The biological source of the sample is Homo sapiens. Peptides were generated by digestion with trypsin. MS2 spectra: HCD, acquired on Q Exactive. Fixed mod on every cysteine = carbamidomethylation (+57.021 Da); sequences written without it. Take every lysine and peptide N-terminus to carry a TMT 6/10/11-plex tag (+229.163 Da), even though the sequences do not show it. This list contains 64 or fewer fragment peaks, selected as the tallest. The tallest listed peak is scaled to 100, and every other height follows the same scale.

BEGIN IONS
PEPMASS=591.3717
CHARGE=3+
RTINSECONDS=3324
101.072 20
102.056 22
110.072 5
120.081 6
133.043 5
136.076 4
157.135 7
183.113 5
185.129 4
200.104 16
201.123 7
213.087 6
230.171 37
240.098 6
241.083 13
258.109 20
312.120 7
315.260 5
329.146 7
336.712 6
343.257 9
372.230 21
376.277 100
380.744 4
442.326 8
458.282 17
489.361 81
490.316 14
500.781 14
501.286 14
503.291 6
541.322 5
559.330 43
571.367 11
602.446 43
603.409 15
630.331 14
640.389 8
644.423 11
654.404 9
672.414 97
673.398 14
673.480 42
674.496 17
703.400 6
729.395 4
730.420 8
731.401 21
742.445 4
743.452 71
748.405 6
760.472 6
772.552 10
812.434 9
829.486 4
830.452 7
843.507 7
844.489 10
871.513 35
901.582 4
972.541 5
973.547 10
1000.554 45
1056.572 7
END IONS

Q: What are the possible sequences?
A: {"LDTLAQEVALLK": "99%"}

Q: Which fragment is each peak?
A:
* 101.072 = imm. Q
* 102.056 = imm. E
* 157.135 = internal LA-CO
* 185.129 = internal LA
* 200.104 = internal AQ
* 230.171 = tag ion
* 240.098 = internal QE-H2O
* 258.109 = internal QE
* 315.260 = a(1)
* 329.146 = internal AQE
* 343.257 = b(1)
* 376.277 = y(1)
* 458.282 = b(2)
* 489.361 = y(2)
* 541.322 = b(3)-H2O
* 559.330 = b(3)
* 602.446 = y(3)
* 644.423 = a(4)
* 654.404 = b(4)-H2O
* 672.414 = b(4)
* 673.480 = y(4)
* 743.452 = b(5)
* 772.552 = y(5)
* 871.513 = b(6)
* 1000.554 = b(7)
Looks chimeric with: GVDEVTIVNILTNR/3 at m/z 591.35, with b(3) 501.286, y(4) 503.291, b(4) 630.331, b(5) 729.395, y(6) 730.420, y(7) 829.486, b(6) 830.452